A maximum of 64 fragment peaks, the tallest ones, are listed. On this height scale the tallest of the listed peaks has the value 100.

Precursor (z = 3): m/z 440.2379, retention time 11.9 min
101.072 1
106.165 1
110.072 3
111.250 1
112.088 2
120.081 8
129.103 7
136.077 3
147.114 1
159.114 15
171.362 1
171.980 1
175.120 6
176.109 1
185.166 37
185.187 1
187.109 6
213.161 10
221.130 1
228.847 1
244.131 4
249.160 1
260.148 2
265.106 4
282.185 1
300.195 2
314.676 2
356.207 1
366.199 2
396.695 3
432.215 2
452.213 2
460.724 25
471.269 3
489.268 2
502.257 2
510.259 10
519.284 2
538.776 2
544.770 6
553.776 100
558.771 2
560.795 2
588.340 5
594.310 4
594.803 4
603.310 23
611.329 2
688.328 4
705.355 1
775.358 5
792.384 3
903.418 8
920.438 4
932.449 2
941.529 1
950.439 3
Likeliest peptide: IVSVGASGEMGRR [0.99]
Formula: C53H95N19O18S
Calculated monoisotopic mass: 1317.6823 Da
Precursor mass error: +7.2 ppm
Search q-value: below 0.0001
Source protein: Iron transporter FeoA (C3Y92_08995, A0A4P6HJG9)
Observed mass: 1317.692 Da
Ions assigned: 112.088 [imm. R-NH3] | 159.114 [internal VS-CO] | 175.120 [y1] | 185.166 [a2] | 187.109 [internal VS] | 213.161 [b2] | 244.131 [internal SVG] | 260.148 [y4++] | 282.185 [b3-H2O] | 300.195 [b3] | 396.695 [y7++] | 432.215 [y8++] | 452.213 [y9-NH3++] | 460.724 [y9++] | 502.257 [y4-NH3] | 510.259 [y10++] | 519.284 [y4] | 544.770 [y11-H2O++] | 553.776 [y11++] | 594.310 [y12-H2O++] | 594.803 [y12-NH3++] | 603.310 [y12++] | 688.328 [y6-NH3] | 705.355 [y6] | 775.358 [y7-NH3] | 792.384 [y7] | 903.418 [y9-NH3] | 920.438 [y9]

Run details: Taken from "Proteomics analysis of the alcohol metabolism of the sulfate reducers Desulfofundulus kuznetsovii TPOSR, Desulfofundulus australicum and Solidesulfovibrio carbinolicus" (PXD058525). Conditions of this sample: material: cells; genotype: wild type; treatment: electron donor: ethanol; dose: 20 mM; medium: sulfate basal medium with cobalt and vitamin B12; time: mid-exponential phase. Proteins were digested with trypsin. Spectra were recorded on Orbitrap Exploris 480 using HCD fragmentation.